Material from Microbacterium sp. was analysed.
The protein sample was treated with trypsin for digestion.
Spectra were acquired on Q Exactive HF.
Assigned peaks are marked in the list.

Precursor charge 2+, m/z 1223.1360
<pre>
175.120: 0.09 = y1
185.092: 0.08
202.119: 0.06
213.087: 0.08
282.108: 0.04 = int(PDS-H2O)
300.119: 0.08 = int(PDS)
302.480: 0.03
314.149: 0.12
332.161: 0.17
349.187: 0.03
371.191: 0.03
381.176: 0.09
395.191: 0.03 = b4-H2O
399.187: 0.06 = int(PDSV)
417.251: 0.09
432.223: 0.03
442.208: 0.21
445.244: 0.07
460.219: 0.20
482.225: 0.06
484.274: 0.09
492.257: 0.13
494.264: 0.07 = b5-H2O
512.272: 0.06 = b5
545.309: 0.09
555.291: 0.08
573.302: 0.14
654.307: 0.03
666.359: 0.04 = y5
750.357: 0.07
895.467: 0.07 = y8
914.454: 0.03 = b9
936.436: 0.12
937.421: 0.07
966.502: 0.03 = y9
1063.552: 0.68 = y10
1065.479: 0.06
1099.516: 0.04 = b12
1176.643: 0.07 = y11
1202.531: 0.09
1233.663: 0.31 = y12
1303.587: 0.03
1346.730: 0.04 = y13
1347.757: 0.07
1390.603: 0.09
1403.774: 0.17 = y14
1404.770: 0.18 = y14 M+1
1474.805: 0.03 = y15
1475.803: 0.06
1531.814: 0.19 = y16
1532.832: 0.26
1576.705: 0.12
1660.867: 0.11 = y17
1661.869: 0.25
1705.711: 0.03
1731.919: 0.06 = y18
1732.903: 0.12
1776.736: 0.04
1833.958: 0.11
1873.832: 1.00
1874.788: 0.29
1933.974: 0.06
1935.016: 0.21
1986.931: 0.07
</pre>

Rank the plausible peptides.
{"LPDSVTTAEGAGIGIPAGTAYQSLR": "almost certain"}
Likely interfering peptide: GAPSFIPAEWSTHEWSGNPYGR/2 at m/z 1223.57, with 460.219 b5 | 492.257 y4 | 573.302 b6 | 750.357 y7 | 936.436 y8 | 1065.479 y9 | 1202.531 y10 | 1303.587 y11 | 1576.705 y13 | 1873.832 y16